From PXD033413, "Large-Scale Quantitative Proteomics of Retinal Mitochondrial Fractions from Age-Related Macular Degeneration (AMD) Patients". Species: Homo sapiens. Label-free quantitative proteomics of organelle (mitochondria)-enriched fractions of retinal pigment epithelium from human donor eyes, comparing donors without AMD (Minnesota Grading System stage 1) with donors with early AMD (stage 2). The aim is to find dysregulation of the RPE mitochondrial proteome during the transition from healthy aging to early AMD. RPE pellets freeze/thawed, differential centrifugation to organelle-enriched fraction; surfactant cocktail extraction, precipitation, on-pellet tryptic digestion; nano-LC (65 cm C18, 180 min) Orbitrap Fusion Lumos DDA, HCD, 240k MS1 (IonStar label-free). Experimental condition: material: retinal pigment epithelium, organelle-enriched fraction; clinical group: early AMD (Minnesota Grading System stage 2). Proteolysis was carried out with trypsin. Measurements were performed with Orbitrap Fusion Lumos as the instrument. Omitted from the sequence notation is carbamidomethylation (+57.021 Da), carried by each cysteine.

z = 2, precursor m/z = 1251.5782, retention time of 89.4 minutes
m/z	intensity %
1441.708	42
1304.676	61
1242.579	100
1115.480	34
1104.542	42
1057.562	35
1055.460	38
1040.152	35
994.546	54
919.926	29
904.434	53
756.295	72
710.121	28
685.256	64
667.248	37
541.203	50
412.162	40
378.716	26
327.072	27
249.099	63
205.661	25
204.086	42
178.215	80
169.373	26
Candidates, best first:
* (pyro)-QHYESGAASFHSLSLHMQDFVK	probable, 90%
Modifications: cyclisation to pyroglutamate on the N-terminus
Elemental formula: C112H160N30O34S
Calculated mass: 2501.1434 Da
Precursor error: -0.6 ppm
Share of listed intensity explained: 56%
Cleavages seen: 9 of 21
From protein: Prenylcysteine oxidase 1-like (PCYOX1L, Q8NBM8)
Position in protein: 75-96
Taxon: Homo sapiens
Observed mass: 2501.142 Da
Labelled peaks: 904.434 = y7; 1104.542 = y9; 1304.676 = y11; 249.099 = b2; 412.162 = b3; 541.203 = b4; 685.256 = b6; 756.295 = b7; 1055.460 = b19^2; 667.248 = b6-H2O; 1242.579 = precursor-H2O^2